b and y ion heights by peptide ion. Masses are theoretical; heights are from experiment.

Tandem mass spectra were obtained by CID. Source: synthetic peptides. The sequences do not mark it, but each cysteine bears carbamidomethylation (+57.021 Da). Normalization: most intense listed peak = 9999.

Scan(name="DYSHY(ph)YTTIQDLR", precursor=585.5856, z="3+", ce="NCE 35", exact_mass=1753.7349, x=np.array([531.2885, 612.7341, 403.2299, 288.2030, 556.1921, 644.3726, 505.6682, 676.7634, 373.6127, 1111.3768, 322.6899, 745.4203, 734.2769, 423.7376, 746.2181, 1010.3292, 738.8296, 266.1479, 909.2815, 790.8189, 455.1444, 846.4680, 175.1190, 1224.4609, 503.1885, 626.7841, 695.3135, 279.0975, 820.3613]), int=np.array([9999, 3100, 2500, 2400, 1899, 1899, 1800, 1800, 1700, 1600, 1500, 1500, 1300, 800, 800, 800, 700, 600, 600, 500, 400, 400, 300, 300, 200, 200, 200, 100, 100]), ion=["y4", "b9^2+", "y3", "y2", "b8^2+", "y5", "b7^2+", "b10^2+", "b5^2+", "b8", "y5^2+", "y6", "b11^2+", "y7^2+", "b5", "b7", "y11^2+", "y4^2+", "b6", "b12^2+", "b6^2+", "y7", "y1", "b9", "b4", "y9^2+", "y10^2+", "b2", "y12^2+"])

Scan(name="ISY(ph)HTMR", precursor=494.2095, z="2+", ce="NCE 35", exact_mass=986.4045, x=np.array([437.6675, 394.1515, 787.2957, 874.3277, 544.2661, 407.2071, 306.1594, 581.2119, 175.1190, 813.3001, 201.1234, 444.1530, 682.2596, 272.6367]), int=np.array([9999, 3999, 2400, 2199, 2099, 1700, 900, 800, 700, 700, 500, 500, 500, 300]), ion=["y6^2+", "y5^2+", "y5", "y6", "y4", "y3", "y2", "b4", "y1", "b6", "b2", "b3", "b5", "y4^2+"])

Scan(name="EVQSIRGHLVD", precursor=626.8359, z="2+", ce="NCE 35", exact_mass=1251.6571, x=np.array([560.3171, 510.7829, 562.3146, 454.2408, 907.4744, 512.7803, 896.4948, 696.3787, 346.1973, 713.3940, 540.2776, 1020.5585, 1024.5535, 809.4628, 448.7511, 770.4155, 233.1132, 348.6930, 357.1768, 444.2089, 483.2562, 557.2930, 385.7114]), int=np.array([9999, 5600, 3601, 1400, 1400, 1300, 1100, 900, 800, 700, 600, 500, 500, 400, 300, 300, 200, 200, 200, 200, 200, 200, 100]), ion=["b10^2+", "b9^2+", "y10^2+", "b8^2+", "b8", "y9^2+", "y8", "y6", "y3", "b6", "y5", "b9", "y9", "y7", "y8^2+", "b7", "y2", "y6^2+", "b3", "b4", "y4", "b5", "b7^2+"])

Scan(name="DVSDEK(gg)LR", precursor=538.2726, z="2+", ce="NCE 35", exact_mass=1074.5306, x=np.array([431.2249, 861.4424, 530.3409, 480.7591, 774.4105, 215.1026, 659.3835, 288.2030, 901.4261, 175.1190, 302.1347, 417.1616, 788.3421, 330.1954, 387.7089, 546.2042]), int=np.array([9999, 8998, 3200, 3100, 2099, 1999, 1999, 1400, 800, 700, 500, 500, 500, 300, 200, 200]), ion=["y6^2+", "y6", "y3", "y7^2+", "y5", "b2", "y4", "y2", "b7", "y1", "b3", "b4", "b6", "y4^2+", "y5^2+", "b5"])

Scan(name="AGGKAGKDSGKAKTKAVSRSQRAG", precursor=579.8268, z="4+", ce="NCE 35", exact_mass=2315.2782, x=np.array([544.6482, 644.8759, 668.3750, 680.3944, 548.3127, 570.3358, 685.3628, 479.2592, 816.4686, 530.3045, 625.6888, 672.0433, 730.0805, 453.9320, 496.6303, 514.7778, 515.6375, 749.0876, 186.0873, 314.1823, 385.2194, 466.2570, 518.2681, 519.3020, 711.0733, 744.4419, 772.3948, 873.9821, 430.7385, 442.2408]), int=np.array([9999, 5454, 4394, 3332, 2424, 1363, 1212, 1061, 909, 757, 606, 606, 606, 454, 454, 454, 454, 454, 303, 303, 303, 303, 303, 303, 303, 303, 303, 303, 152, 152]), ion=["y16^3+", "y12^2+", "y20^3+", "y13^2+", "b18^3+", "b7", "b8", "b11^2+", "y16^2+", "y10^2+", "y18^3+", "b21^3+", "y22^3+", "y13^3+", "y14^3+", "b12^2+", "y15^3+", "y23^3+", "b3", "b4", "b5", "y9^2+", "y5", "b17^3+", "y21^3+", "y14^2+", "b9", "y17^2+", "y8^2+", "b6"])

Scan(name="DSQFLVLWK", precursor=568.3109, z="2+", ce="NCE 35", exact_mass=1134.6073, x=np.array([545.3446, 446.2762, 805.4971, 658.4286, 510.7975, 467.2815, 478.1932, 333.1921, 690.3457, 591.2773, 803.4298, 989.5091, 933.5557, 331.1248, 403.2522, 329.7180, 203.0663]), int=np.array([9999, 8075, 7309, 6923, 6152, 5771, 4614, 4231, 4231, 3845, 3845, 3462, 1922, 1538, 1153, 769, 384]), ion=["y4", "y3", "y6", "y5", "y8^2+", "y7^2+", "b4", "y2", "b6", "b5", "b7", "b8", "y7", "b3", "y6^2+", "y5^2+", "b2"])

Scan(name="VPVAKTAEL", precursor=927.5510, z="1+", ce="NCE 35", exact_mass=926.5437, x=np.array([796.4564, 667.4138, 495.3289, 632.3614, 596.3766, 367.2340, 561.3243, 828.4825, 296.1969, 731.4298]), int=np.array([9999, 3701, 2600, 2600, 1800, 1000, 1000, 700, 200, 200]), ion=["b8", "b7", "b5", "y6", "b6", "b4", "y5", "y8", "b3", "y7"])

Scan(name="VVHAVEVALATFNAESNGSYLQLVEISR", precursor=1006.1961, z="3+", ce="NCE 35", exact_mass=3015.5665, x=np.array([504.2776, 957.5728, 1257.1554, 844.4887, 1207.6681, 716.4301, 1120.6361, 989.5778, 1378.7325, 603.3461, 963.9814, 1087.0498, 1264.6896, 918.5407, 1142.0845, 948.9761, 805.4567, 1321.6766, 890.4472, 1050.0238, 1106.5659, 1305.6741, 1191.6187, 1256.1399, 1422.7739, 734.4196, 375.2350, 1090.6255, 819.9279, 1030.5078, 1237.6940, 1465.7645, 635.3511, 876.9494, 905.4601, 506.3085, 604.3377, 711.8906, 676.3721, 1378.2188, 1421.7347, 1594.8071, 733.3859, 797.9072, 1341.1926, 1551.8165, 689.8699, 407.2401, 1351.7368, 1779.8872, 336.2030, 560.8217, 776.4119, 1014.5052, 1409.7222, 619.3506, 632.8484, 833.4258, 1638.8486, 1896.9451, 358.7187, 367.7134, 495.2926]), int=np.array([9999, 6498, 6298, 6000, 5297, 4899, 4199, 3501, 3501, 3300, 3200, 2800, 2800, 2700, 2400, 2300, 2199, 2099, 1999, 1899, 1899, 1899, 1800, 1700, 1700, 1600, 1400, 1300, 1200, 1200, 1200, 1100, 1000, 1000, 1000, 900, 900, 900, 800, 700, 700, 700, 600, 600, 600, 600, 500, 400, 400, 400, 300, 300, 300, 300, 300, 200, 200, 200, 200, 200, 100, 100, 100]), ion=["y4", "y8", "b24^2+", "y7", "y10", "y6", "y9", "b10", "y12", "y5", "y17^2+", "b21^2+", "y11", "b9", "y21^2+", "b19^2+", "b8", "b25^2+", "y16^2+", "y19^2+", "y20^2+", "y24^2+", "y22^2+", "y23^2+", "b14", "b7", "y3", "b11", "b16^2+", "b20^2+", "b12", "y13", "b6", "b17^2+", "b18^2+", "b5", "y10^2+", "b14^2+", "b13^2+", "b26^2+", "b27^2+", "y14", "y13^2+", "y14^2+", "y25^2+", "b15", "y12^2+", "b4", "b13", "y16", "b3", "y9^2+", "b15^2+", "y18^2+", "y26^2+", "b12^2+", "y11^2+", "y15^2+", "b16", "b19", "y6^2+", "b7^2+", "b10^2+"])

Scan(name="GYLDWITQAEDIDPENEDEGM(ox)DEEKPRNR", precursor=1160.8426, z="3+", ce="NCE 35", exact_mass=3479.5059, x=np.array([980.9187, 1367.0807, 1094.9742, 1252.5276, 1520.6903, 1423.6227, 688.8148, 1038.4321, 1217.0089, 1048.5098, 1292.5793, 1405.6635, 635.2824, 748.3665, 928.4959, 977.4727, 1316.5568, 1516.6624, 464.7516, 746.3282, 867.8710, 1177.5524, 1376.6223, 522.2651, 542.3157, 624.2935, 670.4107, 849.4141, 932.3923, 1518.6324]), int=np.array([9999, 2600, 1500, 1200, 1200, 900, 800, 800, 600, 400, 400, 400, 300, 300, 300, 300, 300, 300, 200, 200, 200, 200, 200, 100, 100, 100, 100, 100, 100, 100]), ion=["y16^2+", "y23^2+", "y18^2+", "y21^2+", "b13", "y24^2+", "y11^2+", "y17^2+", "y20^2+", "b9", "b11", "b12", "b5", "b6", "y7", "b8", "y22^2+", "y25^2+", "y7^2+", "y12^2+", "y14^2+", "b10", "y11", "y8^2+", "y4", "y10^2+", "y5", "b7", "y15^2+", "b26^2+"])